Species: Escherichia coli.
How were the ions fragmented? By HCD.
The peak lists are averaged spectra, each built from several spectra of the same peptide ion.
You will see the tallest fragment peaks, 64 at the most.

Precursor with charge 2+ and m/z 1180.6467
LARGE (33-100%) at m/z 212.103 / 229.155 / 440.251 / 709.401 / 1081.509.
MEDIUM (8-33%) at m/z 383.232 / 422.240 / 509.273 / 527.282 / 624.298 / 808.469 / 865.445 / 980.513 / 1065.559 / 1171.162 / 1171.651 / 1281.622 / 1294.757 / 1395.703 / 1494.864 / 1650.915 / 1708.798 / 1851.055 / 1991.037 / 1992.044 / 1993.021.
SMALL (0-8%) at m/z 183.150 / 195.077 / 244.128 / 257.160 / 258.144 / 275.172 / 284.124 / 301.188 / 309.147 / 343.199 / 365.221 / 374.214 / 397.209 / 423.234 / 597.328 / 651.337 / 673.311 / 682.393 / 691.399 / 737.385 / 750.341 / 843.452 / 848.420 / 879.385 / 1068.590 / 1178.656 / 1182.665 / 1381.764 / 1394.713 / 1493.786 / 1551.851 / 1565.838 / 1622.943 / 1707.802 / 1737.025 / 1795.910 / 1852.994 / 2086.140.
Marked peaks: y2-H2O (257.160) | y2-NH3 (258.144) | y2 (275.172) | internal-PYL (374.214) | y3 (422.240) | y4 (509.273) | y5 (624.298) | b12-H2O^2 (682.393) | b12^2 (691.399) | b6 (709.401) | y6 (737.385) | b7 (808.469) | y7-H2O (848.420) | b9 (1068.590) | parent-H2O^2 (1171.651) | b11 (1294.757) | b13 (1494.864) | b15 (1737.025) | b18 (2086.140)
Sequence: RPQVLDVPYLLSIQ(deam)LDSFQK, confident
Modifications: deamidation on Q14; Calculated mass: 2359.2787 Da; Matched intensity: 26%; Protein: DNA-directed RNA polymerase subunit beta (rpoB, P0A8V2); Position in protein: 18-37; Taxon: Escherichia coli; Residues the ladder does not order: R1-D6, P8-Y9, Q19-K20